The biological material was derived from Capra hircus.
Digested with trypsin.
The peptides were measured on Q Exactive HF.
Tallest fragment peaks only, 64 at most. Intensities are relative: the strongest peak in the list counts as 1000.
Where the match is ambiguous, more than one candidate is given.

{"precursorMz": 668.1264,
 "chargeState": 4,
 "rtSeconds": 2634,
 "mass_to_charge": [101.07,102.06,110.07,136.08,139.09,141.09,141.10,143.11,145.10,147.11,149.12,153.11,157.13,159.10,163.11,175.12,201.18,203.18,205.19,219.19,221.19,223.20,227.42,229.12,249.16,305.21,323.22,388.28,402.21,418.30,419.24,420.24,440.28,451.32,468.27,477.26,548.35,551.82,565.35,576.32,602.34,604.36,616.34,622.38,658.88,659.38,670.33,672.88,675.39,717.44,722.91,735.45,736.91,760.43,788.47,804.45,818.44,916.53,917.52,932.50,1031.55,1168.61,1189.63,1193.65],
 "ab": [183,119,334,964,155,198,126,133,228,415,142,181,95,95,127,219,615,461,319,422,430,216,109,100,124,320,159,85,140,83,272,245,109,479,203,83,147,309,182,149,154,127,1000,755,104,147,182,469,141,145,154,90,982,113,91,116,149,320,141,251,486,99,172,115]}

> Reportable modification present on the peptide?
Yes, it is modified: an iTRAQ 8-plex tag on the N-terminus, an iTRAQ 8-plex tag on K4 and an iTRAQ 8-plex tag on K15.

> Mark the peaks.
451.32 [y1 +K[+304.2054]] | 565.35 [y2 +N] | 622.38 [y3 +G] | 735.45 [y4 +I] | 468.27 [b1 +[+304.2054]-Y] | 670.33 [b3 +SD] | 551.82 [b4 2+ +K[+304.2054]] | 616.34 [b5 2+ +E] | 672.88 [b6 2+ +L] | 736.91 [b7 2+ +Q] | 818.44 [b8 2+ +Y] | 932.50 [b10 2+ +ID] | 440.28 [a1] | 101.07 [Q immonium] | 102.06 [E immonium] | 136.08 [Y immonium] | 305.21 [whole tag]

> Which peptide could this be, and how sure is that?
[+304.2054]-YSDK[+304.2054]ELQYIDAIGNK[+304.2054], 0.99

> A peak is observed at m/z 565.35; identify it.
It is y2 at m/z 565.35: the last 2 residues (NK), charge 1+.

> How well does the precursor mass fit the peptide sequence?
Theory gives m/z 668.1283; the error is then -2.8 ppm.

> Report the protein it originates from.
BAR/IMD domain-containing adapter protein 2 (A0A8C2PCP1), residues 157 to 171 (not unique: other genes encoding it, 5).